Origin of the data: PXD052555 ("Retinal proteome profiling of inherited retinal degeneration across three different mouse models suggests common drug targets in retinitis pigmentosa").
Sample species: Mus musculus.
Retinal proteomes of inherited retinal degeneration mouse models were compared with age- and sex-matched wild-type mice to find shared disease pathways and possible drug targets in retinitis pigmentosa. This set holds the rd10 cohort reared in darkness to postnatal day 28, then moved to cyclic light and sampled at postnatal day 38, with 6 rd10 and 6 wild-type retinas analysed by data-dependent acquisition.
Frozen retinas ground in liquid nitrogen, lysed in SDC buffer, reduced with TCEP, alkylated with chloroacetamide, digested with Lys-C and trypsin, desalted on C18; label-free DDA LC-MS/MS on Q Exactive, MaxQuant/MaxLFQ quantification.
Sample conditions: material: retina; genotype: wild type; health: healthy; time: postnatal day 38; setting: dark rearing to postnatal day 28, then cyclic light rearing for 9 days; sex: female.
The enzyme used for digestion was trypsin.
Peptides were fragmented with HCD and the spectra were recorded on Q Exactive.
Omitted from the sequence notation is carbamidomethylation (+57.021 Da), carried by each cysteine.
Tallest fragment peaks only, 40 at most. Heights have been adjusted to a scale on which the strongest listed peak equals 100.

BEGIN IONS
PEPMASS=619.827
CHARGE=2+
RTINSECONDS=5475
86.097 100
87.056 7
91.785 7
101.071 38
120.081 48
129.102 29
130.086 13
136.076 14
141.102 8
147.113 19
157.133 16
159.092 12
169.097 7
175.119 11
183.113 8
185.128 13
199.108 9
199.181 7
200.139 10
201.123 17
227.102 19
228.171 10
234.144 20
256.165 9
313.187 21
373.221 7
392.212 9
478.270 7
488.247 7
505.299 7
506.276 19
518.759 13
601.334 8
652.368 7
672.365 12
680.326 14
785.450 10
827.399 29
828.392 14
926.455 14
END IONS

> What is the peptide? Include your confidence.
LAQVFSDMISK, 0.99

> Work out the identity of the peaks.
y1 = 147.113; y2 = 234.144; y4 = 478.270; y6 = 680.326; y7 = 827.399; y8 = 926.455; b2 = 185.128; b3 = 313.187; y1-18 = 129.102; y1-17 = 130.086; y9-18^2+ = 518.759; a2 = 157.133; IS-18 internal = 183.113; IS internal = 201.123; imm. L/I = 86.097; imm. Q = 101.071; imm. F = 120.081

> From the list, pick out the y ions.
y1, y2, y4, y6, y7 and y8.

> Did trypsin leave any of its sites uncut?
Zero missed sites.

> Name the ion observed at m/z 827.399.
m/z: 827.399 | Ion: y7 | Description: the last 7 residues (FSDMISK), charge 1+